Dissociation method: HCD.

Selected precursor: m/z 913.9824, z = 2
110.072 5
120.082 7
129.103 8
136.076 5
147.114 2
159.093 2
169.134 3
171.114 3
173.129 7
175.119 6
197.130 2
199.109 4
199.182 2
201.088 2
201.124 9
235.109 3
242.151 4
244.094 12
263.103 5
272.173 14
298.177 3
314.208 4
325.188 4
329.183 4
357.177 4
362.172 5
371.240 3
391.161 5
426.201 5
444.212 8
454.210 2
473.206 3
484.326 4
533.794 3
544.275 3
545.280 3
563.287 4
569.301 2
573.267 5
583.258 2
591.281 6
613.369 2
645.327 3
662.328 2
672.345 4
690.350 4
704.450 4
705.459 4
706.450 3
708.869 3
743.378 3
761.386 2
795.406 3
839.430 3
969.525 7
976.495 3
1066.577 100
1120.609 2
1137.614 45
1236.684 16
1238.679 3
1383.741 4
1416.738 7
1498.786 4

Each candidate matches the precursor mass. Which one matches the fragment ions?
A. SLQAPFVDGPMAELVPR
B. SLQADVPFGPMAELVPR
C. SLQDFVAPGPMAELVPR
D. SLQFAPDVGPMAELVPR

Candidate C.

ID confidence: 99%
Assigned peaks:
immonium F: 120.08
internal-VP-CO: 169.13
internal-VA: 171.11
a2: 173.13
y1: 175.12
internal-VP: 197.13
internal-AE: 201.09
b2: 201.12
internal-DF-CO: 235.11
internal-LQ: 242.15
internal-QD: 244.09
internal-DF: 263.10
y2: 272.17
internal-VAPG: 325.19
b3: 329.18
internal-LQD: 357.18
internal-DFV: 362.17
y3: 371.24
internal-QDF: 391.16
b4-H2O: 426.20
b4: 444.21
y4: 484.33
y10^2: 533.79
a5: 563.29
b5-H2O: 573.27
internal-PGPMAE: 583.26
b5: 591.28
y5: 613.37
b6-H2O: 672.35
b6: 690.35
b7-H2O: 743.38
b7: 761.39
y9: 969.53
y10: 1066.58
y11: 1137.61
y12: 1236.68
y13: 1383.74
y14: 1498.79